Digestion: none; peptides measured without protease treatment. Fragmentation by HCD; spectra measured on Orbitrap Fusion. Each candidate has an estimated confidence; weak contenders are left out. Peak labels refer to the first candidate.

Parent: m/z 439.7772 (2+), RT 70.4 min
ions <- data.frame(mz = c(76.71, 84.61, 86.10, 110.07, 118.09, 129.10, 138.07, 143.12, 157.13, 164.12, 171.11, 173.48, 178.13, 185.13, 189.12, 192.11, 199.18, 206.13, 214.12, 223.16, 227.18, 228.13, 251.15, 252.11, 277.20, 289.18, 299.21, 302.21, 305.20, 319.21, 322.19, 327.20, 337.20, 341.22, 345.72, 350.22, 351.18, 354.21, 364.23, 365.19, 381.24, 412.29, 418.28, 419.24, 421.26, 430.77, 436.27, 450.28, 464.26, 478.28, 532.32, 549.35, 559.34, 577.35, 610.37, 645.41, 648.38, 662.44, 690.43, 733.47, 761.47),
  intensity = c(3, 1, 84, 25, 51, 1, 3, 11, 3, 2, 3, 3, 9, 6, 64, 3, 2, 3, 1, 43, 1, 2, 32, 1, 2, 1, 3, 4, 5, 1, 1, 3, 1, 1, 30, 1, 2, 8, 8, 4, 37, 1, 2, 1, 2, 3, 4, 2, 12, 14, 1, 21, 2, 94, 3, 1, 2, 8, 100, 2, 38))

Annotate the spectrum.
118.09: y1, 189.12: y2, 302.21: y3, 251.15: b2, 364.23: b3, 421.26: b4, 478.28: b5, 577.35: b6, 289.18: b6²⁺, 690.43: b7, 345.72: b7²⁺, 761.47: b8, 381.24: b8²⁺, 171.11: y2-H2O, 559.34: b6-H2O, 223.16: a2, 450.28: a5, 549.35: a6, 662.44: a7, 733.47: a8, 430.77: p-H2O²⁺, 157.13: internal IA-CO, 185.13: internal IA, 199.18: internal II-CO, 214.12: internal GGV, 227.18: internal II, 228.13: internal IGG, 327.20: internal IGGV, 341.22: internal IIGG, 86.10: imm. L/I, 110.07: imm. H

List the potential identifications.
1. HIIGGVIAV (0.99)

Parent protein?
Tetraspanin-31 (TSPAN31, Q12999), residues 44 to 52.

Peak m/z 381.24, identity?
m/z 381.24 = b8²⁺; the first 8 residues (HIIGGVIA), charge 2+.

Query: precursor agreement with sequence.
The mass error is +1.5 ppm, as the calculated m/z is 439.7765.